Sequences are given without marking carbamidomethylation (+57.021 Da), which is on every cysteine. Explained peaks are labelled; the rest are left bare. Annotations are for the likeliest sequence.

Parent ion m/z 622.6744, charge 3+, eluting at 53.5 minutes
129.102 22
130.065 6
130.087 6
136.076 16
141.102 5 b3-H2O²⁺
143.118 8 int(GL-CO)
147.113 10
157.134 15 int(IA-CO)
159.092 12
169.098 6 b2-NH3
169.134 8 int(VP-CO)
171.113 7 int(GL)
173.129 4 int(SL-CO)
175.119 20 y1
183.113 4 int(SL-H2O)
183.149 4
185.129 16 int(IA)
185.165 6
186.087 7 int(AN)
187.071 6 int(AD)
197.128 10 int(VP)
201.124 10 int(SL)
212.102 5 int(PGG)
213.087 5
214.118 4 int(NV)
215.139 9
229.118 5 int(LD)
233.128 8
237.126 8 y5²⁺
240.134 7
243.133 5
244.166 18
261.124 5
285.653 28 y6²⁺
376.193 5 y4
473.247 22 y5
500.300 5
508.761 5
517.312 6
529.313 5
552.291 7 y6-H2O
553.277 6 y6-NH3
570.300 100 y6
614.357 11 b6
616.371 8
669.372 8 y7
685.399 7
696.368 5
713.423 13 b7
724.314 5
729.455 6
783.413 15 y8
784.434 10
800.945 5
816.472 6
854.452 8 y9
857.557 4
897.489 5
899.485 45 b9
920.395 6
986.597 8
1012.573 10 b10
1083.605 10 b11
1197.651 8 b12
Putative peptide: KGLDSLVADIANVPPGGSR [confident, 99%]
Modified residues: none | Precursor mass error: +0.4 ppm | Intensity explained: 66% | Protein match: Probable cytosol aminopeptidase (pepA, Q0RFF5) | Position in protein: 415-433 | Observed mass: 1865.001 Da

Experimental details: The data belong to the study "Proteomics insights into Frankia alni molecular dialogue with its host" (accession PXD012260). The sample is from Frankia alni ACN14a. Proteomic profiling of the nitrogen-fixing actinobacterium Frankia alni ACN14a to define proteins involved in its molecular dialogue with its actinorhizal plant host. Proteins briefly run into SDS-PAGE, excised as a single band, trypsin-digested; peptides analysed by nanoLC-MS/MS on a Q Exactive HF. Sample details: strain: ACN14a. The proteins had been digested by trypsin.